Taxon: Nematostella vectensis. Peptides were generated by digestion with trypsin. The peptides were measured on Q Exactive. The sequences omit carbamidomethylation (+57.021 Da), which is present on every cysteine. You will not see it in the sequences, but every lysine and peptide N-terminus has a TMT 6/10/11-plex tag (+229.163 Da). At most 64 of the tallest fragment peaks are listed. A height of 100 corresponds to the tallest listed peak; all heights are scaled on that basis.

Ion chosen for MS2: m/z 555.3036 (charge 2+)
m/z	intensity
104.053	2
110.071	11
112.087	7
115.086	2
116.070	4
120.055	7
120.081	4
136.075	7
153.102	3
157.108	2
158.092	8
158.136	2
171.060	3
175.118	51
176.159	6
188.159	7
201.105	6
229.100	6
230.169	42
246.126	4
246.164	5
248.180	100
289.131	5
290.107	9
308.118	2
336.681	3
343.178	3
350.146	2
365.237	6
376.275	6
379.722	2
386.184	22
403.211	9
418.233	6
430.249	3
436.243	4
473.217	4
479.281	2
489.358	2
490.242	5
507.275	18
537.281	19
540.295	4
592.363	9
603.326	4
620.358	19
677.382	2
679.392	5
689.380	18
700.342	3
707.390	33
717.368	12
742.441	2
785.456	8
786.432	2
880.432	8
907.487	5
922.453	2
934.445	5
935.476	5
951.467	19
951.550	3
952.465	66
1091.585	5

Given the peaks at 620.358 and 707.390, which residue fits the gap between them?
The distance between the peaks is 87.032, which fits the residue mass of serine (S), 87.032.

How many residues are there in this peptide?
7 residues in total.

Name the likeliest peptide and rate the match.
1. YNLSPMR	99%

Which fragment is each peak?
104.053 imm. M; 112.087 imm. R-NH3; 136.075 imm. Y; 157.108 y1-H2O; 158.092 y1-NH3; 175.118 y1; 230.169 cleaved tag; 289.131 y2-NH3; 365.237 a1; 386.184 y3-NH3; 403.211 y3; 473.217 y4-NH3; 479.281 a2; 490.242 y4; 507.275 b2; 592.363 a3; 603.326 y5; 620.358 b3; 679.392 a4; 689.380 b4-H2O; 700.342 y6-NH3; 707.390 b4; 717.368 y6; 786.432 b5-H2O; 907.487 a6; 935.476 b6

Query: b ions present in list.
b2, b3, b4 and b6.

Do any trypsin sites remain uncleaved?
Count: 0.

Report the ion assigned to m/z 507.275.
That's b2 at m/z 507.275, in other words the first 2 residues (YN), charge 1+.